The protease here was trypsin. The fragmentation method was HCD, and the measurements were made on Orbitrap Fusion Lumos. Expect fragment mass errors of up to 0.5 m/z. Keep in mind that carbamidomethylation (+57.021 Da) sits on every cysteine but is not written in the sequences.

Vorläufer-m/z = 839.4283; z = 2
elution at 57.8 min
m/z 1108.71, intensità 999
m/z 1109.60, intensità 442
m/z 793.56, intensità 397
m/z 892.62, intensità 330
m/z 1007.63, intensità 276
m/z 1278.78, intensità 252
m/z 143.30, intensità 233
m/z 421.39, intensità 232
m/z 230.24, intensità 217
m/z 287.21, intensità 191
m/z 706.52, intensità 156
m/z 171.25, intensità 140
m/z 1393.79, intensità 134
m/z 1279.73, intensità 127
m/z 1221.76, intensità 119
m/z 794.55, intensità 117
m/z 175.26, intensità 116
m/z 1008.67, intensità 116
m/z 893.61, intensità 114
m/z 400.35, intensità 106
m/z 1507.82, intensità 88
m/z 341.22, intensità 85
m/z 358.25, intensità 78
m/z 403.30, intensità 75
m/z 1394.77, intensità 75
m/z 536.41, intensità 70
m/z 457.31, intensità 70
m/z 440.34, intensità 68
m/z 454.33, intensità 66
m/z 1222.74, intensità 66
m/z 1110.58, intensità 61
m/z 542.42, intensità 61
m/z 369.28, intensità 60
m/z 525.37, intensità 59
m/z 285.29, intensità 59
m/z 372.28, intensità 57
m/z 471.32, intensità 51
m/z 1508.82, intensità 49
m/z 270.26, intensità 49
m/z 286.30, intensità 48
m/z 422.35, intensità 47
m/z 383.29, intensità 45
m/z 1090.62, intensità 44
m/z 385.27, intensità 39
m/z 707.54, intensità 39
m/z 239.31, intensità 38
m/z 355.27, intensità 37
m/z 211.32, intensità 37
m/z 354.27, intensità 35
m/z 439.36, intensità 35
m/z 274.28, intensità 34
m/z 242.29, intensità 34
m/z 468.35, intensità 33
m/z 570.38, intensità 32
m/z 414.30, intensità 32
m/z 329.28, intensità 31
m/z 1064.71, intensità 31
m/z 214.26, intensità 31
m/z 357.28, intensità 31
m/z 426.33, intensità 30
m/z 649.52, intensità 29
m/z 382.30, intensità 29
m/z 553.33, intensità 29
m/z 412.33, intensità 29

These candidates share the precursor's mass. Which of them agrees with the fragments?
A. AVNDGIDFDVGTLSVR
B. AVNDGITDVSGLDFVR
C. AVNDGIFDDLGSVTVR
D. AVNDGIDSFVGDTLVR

Which one? B, AVNDGITDVSGLDFVR.

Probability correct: 99%
Peak labels:
m/z 175.26: y1
m/z 274.28: y2
m/z 421.39: y3
m/z 536.41: y4
m/z 649.52: y5
m/z 706.52: y6
m/z 793.56: y7
m/z 892.62: y8
m/z 1007.63: y9
m/z 1108.71: y10
m/z 1221.76: y11
m/z 1278.78: y12
m/z 1393.79: y13
m/z 1507.82: y14
m/z 171.25: b2
m/z 285.29: b3
m/z 400.35: b4
m/z 457.31: b5
m/z 570.38: b6
m/z 403.30: y3-18
m/z 1090.62: y10-18
m/z 382.30: b4-18
m/z 383.29: b4-17
m/z 439.36: b5-18
m/z 440.34: b5-17
m/z 553.33: b6-17
m/z 143.30: a2
m/z 372.28: a4
m/z 542.42: a6
m/z 422.35: y3 isotope
m/z 707.54: y6 isotope
m/z 794.55: y7 isotope
m/z 893.61: y8 isotope
m/z 1008.67: y9 isotope
m/z 1109.60: y10 isotope
m/z 1222.74: y11 isotope
m/z 1279.73: y12 isotope
m/z 1394.77: y13 isotope
m/z 1508.82: y14 isotope